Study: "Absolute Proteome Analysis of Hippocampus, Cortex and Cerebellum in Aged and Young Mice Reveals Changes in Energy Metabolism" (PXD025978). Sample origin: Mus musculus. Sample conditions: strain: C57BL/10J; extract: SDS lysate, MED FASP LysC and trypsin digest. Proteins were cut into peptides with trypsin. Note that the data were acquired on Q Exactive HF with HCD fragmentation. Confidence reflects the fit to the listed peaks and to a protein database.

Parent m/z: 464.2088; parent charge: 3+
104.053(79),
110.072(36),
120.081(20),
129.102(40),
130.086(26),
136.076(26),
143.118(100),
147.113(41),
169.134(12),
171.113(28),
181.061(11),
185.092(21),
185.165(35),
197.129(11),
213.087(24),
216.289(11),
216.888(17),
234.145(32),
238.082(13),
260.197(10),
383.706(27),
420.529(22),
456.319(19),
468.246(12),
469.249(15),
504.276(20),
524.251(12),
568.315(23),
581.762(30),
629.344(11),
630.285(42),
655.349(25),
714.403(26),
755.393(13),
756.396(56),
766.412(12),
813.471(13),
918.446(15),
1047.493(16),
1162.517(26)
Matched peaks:
104.053  imm. M
120.081  imm. F
129.102  y1-H2O
130.086  y1-NH3
136.076  imm. Y
147.113  y1
234.145  y2
420.529  y10+++
524.251  y8++
581.762  y9++
630.285  y10++
918.446  y7
1047.493  y8
1162.517  y9
Sequence: MPDESFRMYSK (confidence 0.99)
PTMs: none
Theoretical neutral mass: 1389.6057 Da
Mass error: -0.8 ppm
Bonds covered: 6 of 10
From protein: Plasma membrane calcium-transporting ATPase 2 (Atp2b2, Q9R0K7)
Protein positions: 570-580
Species: Mus musculus